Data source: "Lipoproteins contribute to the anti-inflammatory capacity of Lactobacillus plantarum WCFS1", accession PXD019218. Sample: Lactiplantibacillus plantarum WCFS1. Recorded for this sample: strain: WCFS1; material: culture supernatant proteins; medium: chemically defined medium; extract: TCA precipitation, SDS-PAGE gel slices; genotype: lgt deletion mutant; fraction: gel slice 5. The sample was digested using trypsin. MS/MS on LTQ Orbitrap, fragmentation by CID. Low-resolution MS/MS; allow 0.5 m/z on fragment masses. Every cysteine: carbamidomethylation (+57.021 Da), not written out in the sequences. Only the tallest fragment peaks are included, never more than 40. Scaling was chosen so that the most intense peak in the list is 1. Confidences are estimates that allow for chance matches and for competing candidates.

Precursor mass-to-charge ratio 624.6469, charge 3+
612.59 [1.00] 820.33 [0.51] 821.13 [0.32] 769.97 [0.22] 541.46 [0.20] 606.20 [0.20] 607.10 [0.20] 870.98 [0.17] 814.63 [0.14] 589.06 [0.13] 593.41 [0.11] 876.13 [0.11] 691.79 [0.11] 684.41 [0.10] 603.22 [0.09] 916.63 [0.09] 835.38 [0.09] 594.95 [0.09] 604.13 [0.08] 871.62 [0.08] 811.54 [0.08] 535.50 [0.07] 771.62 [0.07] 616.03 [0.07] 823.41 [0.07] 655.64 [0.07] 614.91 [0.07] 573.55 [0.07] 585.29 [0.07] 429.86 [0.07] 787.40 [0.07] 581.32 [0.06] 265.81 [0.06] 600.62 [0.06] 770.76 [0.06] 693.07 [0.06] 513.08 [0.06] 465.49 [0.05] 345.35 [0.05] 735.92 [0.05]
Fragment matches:
- 655.64: y13^2
- 769.97: y16^2
- 820.33: y17^2
- 870.98: y18^2
- 593.41: b12^2
- 811.54: y17-H2O^2
Assignment: MTTGATSVELGHGGPDITK [high, 90%]
Chemical formula: C78H130N22O29S
Monoisotopic mass: 1870.9095 Da
Share of listed intensity explained: 22%
From protein: Extracellular zinc metalloproteinase, M10 family (zmp3, F9USB9)
Taxon: Lactiplantibacillus plantarum
Neutral mass: 1870.919 Da
Order taken from the database: G4-T6, S7-H12, G13-K19